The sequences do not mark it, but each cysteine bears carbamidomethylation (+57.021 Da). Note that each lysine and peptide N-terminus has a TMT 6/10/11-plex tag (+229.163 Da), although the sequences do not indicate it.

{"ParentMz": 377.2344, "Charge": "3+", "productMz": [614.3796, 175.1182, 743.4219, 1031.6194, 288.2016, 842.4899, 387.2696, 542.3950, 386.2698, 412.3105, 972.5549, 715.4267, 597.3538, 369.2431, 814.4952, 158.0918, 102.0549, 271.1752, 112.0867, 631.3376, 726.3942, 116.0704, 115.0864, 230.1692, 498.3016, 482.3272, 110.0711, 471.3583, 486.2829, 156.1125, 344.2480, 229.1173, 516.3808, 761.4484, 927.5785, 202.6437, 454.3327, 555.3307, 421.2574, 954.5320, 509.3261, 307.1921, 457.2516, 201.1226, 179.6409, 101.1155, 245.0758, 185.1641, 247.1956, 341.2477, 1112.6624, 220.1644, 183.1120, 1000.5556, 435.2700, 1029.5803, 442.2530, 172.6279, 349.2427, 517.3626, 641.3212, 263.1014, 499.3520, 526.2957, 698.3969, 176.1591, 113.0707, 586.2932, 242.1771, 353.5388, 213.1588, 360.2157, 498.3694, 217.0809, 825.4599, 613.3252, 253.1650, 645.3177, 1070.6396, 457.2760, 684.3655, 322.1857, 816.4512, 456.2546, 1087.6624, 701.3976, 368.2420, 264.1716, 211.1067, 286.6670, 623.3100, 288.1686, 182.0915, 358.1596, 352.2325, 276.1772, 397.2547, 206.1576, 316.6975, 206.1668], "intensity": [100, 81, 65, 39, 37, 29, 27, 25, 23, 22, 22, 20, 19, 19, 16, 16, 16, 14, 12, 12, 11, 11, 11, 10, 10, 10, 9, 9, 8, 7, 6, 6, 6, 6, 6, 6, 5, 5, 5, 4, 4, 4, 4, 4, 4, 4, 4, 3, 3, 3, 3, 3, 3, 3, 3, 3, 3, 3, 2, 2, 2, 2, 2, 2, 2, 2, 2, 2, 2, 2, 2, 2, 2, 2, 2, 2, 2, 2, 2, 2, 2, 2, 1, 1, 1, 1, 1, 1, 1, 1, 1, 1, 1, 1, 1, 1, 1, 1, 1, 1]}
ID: RLDEVIR
Estimated confidence: high
Other candidates: none
Molecular formula: C46[13C]4H89N14[15N]O14 | Monoisotopic mass: 1128.6818 Da | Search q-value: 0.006 | Neutral mass: 1128.681 Da
Assigned peaks: 102.0549 is immonium E, 112.0867 is immonium R-NH3, 158.0918 is y(1)-NH3, 175.1182 is y(1), 185.1641 is internal VI-CO, 201.1226 is internal LD-CO, 213.1588 is internal VI, 217.0809 is internal DE-CO, 229.1173 is internal LD, 230.1692 is intact tag, 245.0758 is internal DE, 271.1752 is y(2)-NH3, 288.2016 is y(2), 358.1596 is internal LDE, 386.2698 is b(1), 387.2696 is y(3), 471.3583 is a(2), 482.3272 is b(2)-NH3, 498.3016 is y(4)-H2O, 499.3520 is b(2), 597.3538 is b(3)-NH3, 613.3252 is y(5)-H2O, 614.3796 is b(3), 631.3376 is y(5), 715.4267 is a(4), 726.3942 is b(4)-NH3, 743.4219 is b(4), 814.4952 is a(5), 825.4599 is b(5)-NH3, 842.4899 is b(5)

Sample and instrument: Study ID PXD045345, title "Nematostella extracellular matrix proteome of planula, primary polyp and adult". Origin (species): Nematostella vectensis. Digest: trypsin. The instrument used was Q Exactive.